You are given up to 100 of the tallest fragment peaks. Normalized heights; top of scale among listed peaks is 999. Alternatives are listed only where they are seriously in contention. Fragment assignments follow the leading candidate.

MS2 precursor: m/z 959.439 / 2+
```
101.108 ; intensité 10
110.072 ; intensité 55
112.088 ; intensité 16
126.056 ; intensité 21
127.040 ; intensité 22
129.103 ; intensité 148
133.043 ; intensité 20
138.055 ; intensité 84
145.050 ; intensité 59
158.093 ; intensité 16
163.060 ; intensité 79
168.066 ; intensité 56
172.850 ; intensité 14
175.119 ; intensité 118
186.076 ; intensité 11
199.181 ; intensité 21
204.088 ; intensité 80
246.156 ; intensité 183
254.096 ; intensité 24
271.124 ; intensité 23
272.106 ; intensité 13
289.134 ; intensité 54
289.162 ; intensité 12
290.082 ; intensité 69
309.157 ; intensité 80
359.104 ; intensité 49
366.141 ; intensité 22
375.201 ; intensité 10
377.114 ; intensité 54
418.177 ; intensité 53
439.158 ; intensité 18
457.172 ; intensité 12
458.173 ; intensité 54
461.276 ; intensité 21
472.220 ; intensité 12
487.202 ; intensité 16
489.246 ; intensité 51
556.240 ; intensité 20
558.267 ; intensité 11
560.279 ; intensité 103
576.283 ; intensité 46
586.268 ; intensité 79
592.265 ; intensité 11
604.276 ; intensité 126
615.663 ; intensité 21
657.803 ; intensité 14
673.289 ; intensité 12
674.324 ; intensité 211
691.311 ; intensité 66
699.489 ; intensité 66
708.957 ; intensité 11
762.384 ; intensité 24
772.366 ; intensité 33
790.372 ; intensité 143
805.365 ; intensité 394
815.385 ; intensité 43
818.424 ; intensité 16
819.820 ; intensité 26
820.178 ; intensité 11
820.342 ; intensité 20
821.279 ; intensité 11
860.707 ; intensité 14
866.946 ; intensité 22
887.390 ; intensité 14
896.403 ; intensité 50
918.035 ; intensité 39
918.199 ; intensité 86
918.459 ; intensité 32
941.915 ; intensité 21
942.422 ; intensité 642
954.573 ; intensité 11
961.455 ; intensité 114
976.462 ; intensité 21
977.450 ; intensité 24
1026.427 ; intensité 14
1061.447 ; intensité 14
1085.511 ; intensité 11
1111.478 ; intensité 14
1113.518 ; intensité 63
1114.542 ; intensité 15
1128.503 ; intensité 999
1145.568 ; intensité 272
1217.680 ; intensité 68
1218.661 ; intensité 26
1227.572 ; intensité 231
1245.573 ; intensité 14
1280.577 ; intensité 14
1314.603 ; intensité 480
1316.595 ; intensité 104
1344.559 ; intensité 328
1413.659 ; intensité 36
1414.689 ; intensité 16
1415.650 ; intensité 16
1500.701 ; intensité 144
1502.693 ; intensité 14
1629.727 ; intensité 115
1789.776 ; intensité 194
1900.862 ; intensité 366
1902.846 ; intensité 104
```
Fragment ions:
a(1): 101.108
imm H: 110.072
imm R-NH3: 112.088
imm C(cam): 133.043
y(1)-NH3: 158.093
y(1): 175.119
y(2): 246.156
b(2)-H2O: 271.124
b(2)-NH3: 272.106
b(2): 289.134
internal-C[Carbamidomethyl]E: 290.082
internal-C[Carbamidomethyl]ES-H2O: 359.104
y(3): 375.201
internal-C[Carbamidomethyl]ES: 377.114
b(3): 418.177
y(4)-NH3: 472.220
b(4)-H2O: 487.202
y(4): 489.246
y(9)-NH3++: 556.240
y(5): 560.279
a(5): 576.283
b(5)-H2O: 586.268
b(5): 604.276
y(11)++: 657.803
y(6): 674.324
b(6): 691.311
a(7): 762.384
b(7)-H2O: 772.366
b(7): 790.372
y(7): 805.365
y(14)++: 815.385
y(8): 942.422
b(8): 976.462
y(9)-NH3: 1111.478
b(9): 1113.518
y(9): 1128.503
y(10): 1227.572
y(11): 1314.603
y(12): 1413.659
y(13): 1500.701
y(15): 1789.776
Peptide candidates: {"KC[Carbamidomethyl]ESVSVWHMNANEAR": "firm"}
Mods: carbamidomethylation on C2; Elemental formula: C79H124N26O26S2; Calculated monoisotopic mass: 1916.8622 Da; Explained intensity: 62%; Bonds covered: 15 of 15; Protein match: Glycerol-3-phosphate dehydrogenase [NAD(+)], glycosomal (GPD, P90593); Location: 30-45; Precursor neutral mass: 1916.863 Da

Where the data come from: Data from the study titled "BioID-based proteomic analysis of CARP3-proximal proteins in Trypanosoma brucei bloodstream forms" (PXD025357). Species of origin: Trypanosoma brucei. BioID streptavidin enrichment; short SDS-PAGE single band, reduction, alkylation, in-gel trypsin digest; nanoLC C18 108 min gradient on Q Exactive, positive mode, top-12 data-dependent HCD. Experimental condition: material: cells; time: bloodstream form. Proteolysis was carried out with trypsin. Note that the instrument was Q Exactive. Note that fragments of known charge are reported as if singly charged.